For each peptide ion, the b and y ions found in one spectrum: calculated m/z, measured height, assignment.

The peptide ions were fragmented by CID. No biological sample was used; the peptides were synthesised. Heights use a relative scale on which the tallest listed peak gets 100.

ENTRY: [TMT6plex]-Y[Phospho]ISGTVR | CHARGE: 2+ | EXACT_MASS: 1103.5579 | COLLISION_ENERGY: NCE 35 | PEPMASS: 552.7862
m/z 175.12 (100) y1
m/z 274.19 (63) y2
m/z 316.69 (2) y6 2+
m/z 375.24 (51) y3
m/z 432.26 (52) y4
m/z 473.20 (66) b1
m/z 519.29 (35) y5
m/z 586.28 (37) b2
m/z 632.37 (49) y6
m/z 673.32 (33) b3
m/z 730.34 (58) b4
m/z 831.39 (51) b5
m/z 930.45 (90) b6

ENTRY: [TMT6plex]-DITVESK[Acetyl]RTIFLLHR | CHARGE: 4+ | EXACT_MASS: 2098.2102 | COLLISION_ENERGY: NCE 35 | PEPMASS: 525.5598
m/z 175.12 (7) y1
m/z 213.13 (3) y3 2+
m/z 269.68 (14) y4 2+
m/z 300.52 (10) y7 3+
m/z 312.18 (26) y2
m/z 343.21 (29) y5 2+
m/z 345.20 (2) b1
m/z 400.90 (5) b8 3+
m/z 409.26 (1) y9 3+
m/z 425.26 (56) y3
m/z 434.58 (9) b9 3+
m/z 438.27 (6) y10 3+
m/z 450.28 (4) y7 2+
m/z 458.28 (19) b2
m/z 472.27 (6) b10 3+
m/z 481.28 (19) y11 3+
m/z 514.30 (6) y12 3+
m/z 538.35 (30) y4
m/z 547.99 (2) y13 3+
m/z 559.33 (43) b3
m/z 596.69 (3) b13 3+
m/z 600.84 (10) b8 2+
m/z 613.38 (7) y9 2+
m/z 642.37 (30) b14 3+
m/z 651.37 (39) b9 2+
m/z 656.90 (73) y10 2+
m/z 658.40 (41) b4
m/z 685.41 (43) y5
m/z 707.91 (83) b10 2+
m/z 721.42 (100) y11 2+
m/z 770.95 (17) y12 2+
m/z 781.44 (81) b11 2+
m/z 787.44 (6) b5
m/z 798.50 (2) y6
m/z 837.99 (31) b12 2+
m/z 874.47 (1) b6
m/z 894.53 (9) b13 2+

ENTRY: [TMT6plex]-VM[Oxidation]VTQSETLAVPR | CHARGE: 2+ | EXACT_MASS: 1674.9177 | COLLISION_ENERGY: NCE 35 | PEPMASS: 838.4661
m/z 272.17 (37) y2
m/z 328.71 (7) y6 2+
m/z 329.24 (83) b1
m/z 371.24 (22) y3
m/z 393.23 (4) y7 2+
m/z 442.28 (26) y4
m/z 476.27 (30) b2
m/z 555.36 (17) y5
m/z 575.34 (26) b3
m/z 600.83 (4) y11 2+
m/z 656.41 (100) y6
m/z 674.35 (4) y12 2+
m/z 676.39 (24) b4
m/z 785.45 (70) y7
m/z 804.45 (30) b5
m/z 872.48 (43) y8
m/z 891.48 (15) b6
m/z 1000.54 (39) y9
m/z 1020.52 (41) b7
m/z 1101.59 (100) y10
m/z 1121.57 (15) b8
m/z 1200.66 (54) y11
m/z 1234.66 (9) b9
m/z 1305.69 (30) b10
m/z 1347.69 (43) y12
m/z 1404.76 (41) b11
m/z 1501.81 (2) b12

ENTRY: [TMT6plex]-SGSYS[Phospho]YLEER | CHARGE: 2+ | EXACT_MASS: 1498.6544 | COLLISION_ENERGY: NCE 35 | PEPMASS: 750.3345
m/z 304.16 (60) y2
m/z 317.20 (9) b1
m/z 355.18 (1) y5 2+
m/z 374.22 (6) b2
m/z 433.20 (21) y3
m/z 438.68 (3) y6 2+
m/z 461.26 (7) b3
m/z 520.21 (1) y7 2+
m/z 546.29 (16) y4
m/z 563.73 (5) y8 2+
m/z 592.24 (4) y9 2+
m/z 624.32 (19) b4
m/z 709.35 (100) y5
m/z 791.32 (1) b5
m/z 876.35 (6) y6
m/z 954.38 (3) b6
m/z 1039.41 (5) y7
m/z 1067.46 (18) b7
m/z 1126.45 (2) y8
m/z 1183.47 (4) y9
m/z 1196.51 (37) b8
m/z 1325.55 (18) b9

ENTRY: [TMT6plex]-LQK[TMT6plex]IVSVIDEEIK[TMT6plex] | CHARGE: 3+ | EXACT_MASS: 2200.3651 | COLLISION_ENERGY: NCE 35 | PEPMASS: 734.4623
m/z 343.25 (7) b1
m/z 376.28 (36) y1
m/z 414.79 (28) b3 2+
m/z 471.31 (52) b2
m/z 488.28 (3) y6 2+
m/z 489.36 (44) y2
m/z 520.87 (73) b5 2+
m/z 564.38 (100) b6 2+
m/z 613.92 (77) b7 2+
m/z 618.40 (29) y3
m/z 670.46 (61) b8 2+
m/z 727.97 (37) b9 2+
m/z 747.45 (58) y4
m/z 792.49 (28) b10 2+
m/z 828.57 (2) b3
m/z 857.01 (93) b11 2+
m/z 862.47 (62) y5
m/z 866.04 (7) y11 2+
m/z 913.56 (41) b12 2+
m/z 930.07 (15) y12 2+
m/z 941.65 (3) b4
m/z 975.56 (42) y6
m/z 1040.72 (6) b5
m/z 1074.62 (11) y7
m/z 1127.76 (2) b6
m/z 1161.66 (28) y8
m/z 1226.82 (3) b7
m/z 1260.72 (9) y9
m/z 1339.91 (2) b8
m/z 1373.81 (2) y10
m/z 1454.93 (2) b9

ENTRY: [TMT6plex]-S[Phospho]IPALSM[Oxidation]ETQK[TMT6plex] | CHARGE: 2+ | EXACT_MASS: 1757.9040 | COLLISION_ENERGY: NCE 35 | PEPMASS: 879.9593
m/z 376.28 (40) y1
m/z 397.17 (19) b1
m/z 441.23 (1) y5 2+
m/z 484.75 (1) y6 2+
m/z 504.33 (6) y2
m/z 510.25 (15) b2
m/z 541.29 (3) y7 2+
m/z 576.81 (6) y8 2+
m/z 605.38 (20) y3
m/z 607.31 (10) b3
m/z 625.34 (9) y9 2+
m/z 678.34 (13) b4
m/z 681.88 (3) y10 2+
m/z 734.42 (11) y4
m/z 791.43 (34) b5
m/z 968.49 (21) y6
m/z 1025.49 (2) b7
m/z 1081.58 (8) y7
m/z 1154.54 (11) b8
m/z 1249.67 (100) y9
m/z 1255.58 (5) b9
m/z 1362.75 (16) y10
m/z 1383.64 (10) b10